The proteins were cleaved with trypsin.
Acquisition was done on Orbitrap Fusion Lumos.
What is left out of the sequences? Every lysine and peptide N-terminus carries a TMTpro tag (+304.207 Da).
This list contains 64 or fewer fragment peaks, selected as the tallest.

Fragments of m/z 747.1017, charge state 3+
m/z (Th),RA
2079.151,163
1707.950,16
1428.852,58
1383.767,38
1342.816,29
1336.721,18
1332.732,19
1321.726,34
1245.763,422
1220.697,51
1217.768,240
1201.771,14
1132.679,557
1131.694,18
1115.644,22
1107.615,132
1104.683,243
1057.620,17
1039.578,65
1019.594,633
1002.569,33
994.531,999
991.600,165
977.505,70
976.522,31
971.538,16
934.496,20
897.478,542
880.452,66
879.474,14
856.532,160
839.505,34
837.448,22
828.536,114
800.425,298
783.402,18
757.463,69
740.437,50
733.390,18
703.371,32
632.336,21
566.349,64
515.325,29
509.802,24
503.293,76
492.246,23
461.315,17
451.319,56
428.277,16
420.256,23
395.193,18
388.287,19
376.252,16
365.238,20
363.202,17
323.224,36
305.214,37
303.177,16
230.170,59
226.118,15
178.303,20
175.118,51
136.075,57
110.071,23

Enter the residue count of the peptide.
17 residues in total.

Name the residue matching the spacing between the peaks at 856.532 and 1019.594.
The separation is 163.062, consistent with tyrosine (Y) at residue mass 163.063.

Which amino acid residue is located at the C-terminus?
Arginine, written R.

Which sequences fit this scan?
RAPQVYILPPPAEQLSR
Assignment confidence: very strong, 99%

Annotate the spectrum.
175.118 [y(1)], 503.293 [y(4)], 632.336 [y(5)], 703.371 [y(6)], 800.425 [y(7)], 897.478 [y(8)], 994.531 [y(9)], 1107.615 [y(10)], 1220.697 [y(11)], 1383.767 [y(12)], 1707.950 [y(15)], 461.315 [b(1)], 757.463 [b(4)], 856.532 [b(5)], 1019.594 [b(6)], 1132.679 [b(7)], 1245.763 [b(8)], 1342.816 [b(9)], 783.402 [y(7)-17], 879.474 [y(8)-18], 880.452 [y(8)-17], 976.522 [y(9)-18], 977.505 [y(9)-17], 515.325 [b(2)-17], 740.437 [b(4)-17], 839.505 [b(5)-17], 420.256 [b(5)-17(2+)], 1002.569 [b(6)-17], 1115.644 [b(7)-17], 828.536 [a(5)], 991.600 [a(6)], 1104.683 [a(7)], 1217.768 [a(8)], 226.118 [internal PQ], 363.202 [internal PPPA], 395.193 [internal PPAE], 492.246 [internal PPPAE], 136.075 [immonium Y], 305.214 [cleaved tag]

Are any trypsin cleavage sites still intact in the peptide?
1; cleavage was missed after R1.

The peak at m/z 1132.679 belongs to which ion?
m/z 1132.679 represents b(7), namely the first 7 residues (RAPQVYI), charge 1+.

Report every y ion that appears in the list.
y1, y4, y5, y6, y7, y8, y9, y10, y11, y12 and y15.